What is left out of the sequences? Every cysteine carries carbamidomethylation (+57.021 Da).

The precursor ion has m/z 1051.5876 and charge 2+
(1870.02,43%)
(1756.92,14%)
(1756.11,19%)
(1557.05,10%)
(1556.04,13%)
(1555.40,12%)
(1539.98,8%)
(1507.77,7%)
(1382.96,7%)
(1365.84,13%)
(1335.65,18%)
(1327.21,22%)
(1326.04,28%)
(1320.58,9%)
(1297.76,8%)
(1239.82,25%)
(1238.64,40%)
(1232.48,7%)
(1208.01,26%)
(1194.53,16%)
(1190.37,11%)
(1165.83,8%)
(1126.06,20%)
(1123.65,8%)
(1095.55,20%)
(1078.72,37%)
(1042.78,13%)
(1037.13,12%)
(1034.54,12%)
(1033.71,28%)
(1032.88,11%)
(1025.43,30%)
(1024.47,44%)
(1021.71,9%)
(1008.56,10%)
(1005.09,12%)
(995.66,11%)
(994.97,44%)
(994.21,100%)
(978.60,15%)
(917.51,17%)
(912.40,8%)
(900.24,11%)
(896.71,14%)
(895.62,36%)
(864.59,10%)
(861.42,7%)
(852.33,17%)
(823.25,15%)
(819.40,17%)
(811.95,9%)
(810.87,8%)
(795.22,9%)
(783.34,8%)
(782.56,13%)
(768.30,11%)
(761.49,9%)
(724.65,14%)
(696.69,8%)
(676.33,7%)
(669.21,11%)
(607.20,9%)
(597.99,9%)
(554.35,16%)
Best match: DAVLNRLIETLSTESILSK [probable] or DAVINRLIETLSTESILSK [outside chance]
Mass alone cannot separate the I and L versions.
PTMs: none
Chemical formula: C91H160N24O32
Calculated monoisotopic mass: 2101.1630 Da
Matched intensity: 46%
Precursor neutral mass: 2101.161 Da
Order taken from the database: A2-L7, T10-L11, S15-I16, L17-K19
Fragment matches (first sequence): y6+ (676.33), b7+ (782.56), y8+ (864.59), b8+ (895.62), b8+ isotope (896.71), y18++ (994.21), b9+ (1024.47), b9+ isotope (1025.43), precursor-H2O++ (1042.78), y10+ (1078.72), y11+ (1208.01), b11+ (1238.64), b11+ isotope (1239.82), b12+ (1326.04), b12+ isotope (1327.21), b14+ (1556.04), b14+ isotope (1557.05), b16+ (1756.11), b16+ isotope (1756.92)

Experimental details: Sample organism: Arabidopsis thaliana. Cleaved with trypsin. What were the spectra measured on? LTQ Orbitrap. The fragment scans are low resolution (about ±0.5 m/z).